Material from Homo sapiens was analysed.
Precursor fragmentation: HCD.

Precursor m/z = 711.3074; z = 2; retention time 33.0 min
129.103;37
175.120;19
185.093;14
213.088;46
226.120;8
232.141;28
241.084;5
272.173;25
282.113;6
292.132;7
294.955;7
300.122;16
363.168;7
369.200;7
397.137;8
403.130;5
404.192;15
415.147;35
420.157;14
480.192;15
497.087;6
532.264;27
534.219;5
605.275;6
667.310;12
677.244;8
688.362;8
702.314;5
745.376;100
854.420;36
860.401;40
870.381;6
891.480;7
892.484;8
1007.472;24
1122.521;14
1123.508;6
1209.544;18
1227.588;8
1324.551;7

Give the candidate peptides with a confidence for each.
PDSDFDGGVYHGR (99%)

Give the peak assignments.
175.120 is y1; 232.141 is y2; 369.200 is y3; 532.264 is y4; 688.362 is y6; 745.376 is y7; 860.401 is y8; 1007.472 is y9; 1209.544 is y11; 605.275 is y11(2+); 1324.551 is y12; 213.088 is b2; 300.122 is b3; 415.147 is b4; 677.244 is b6; 282.113 is b3-18; 397.137 is b4-18; 185.093 is a2

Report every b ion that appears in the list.
b2, b3, b4 and b6.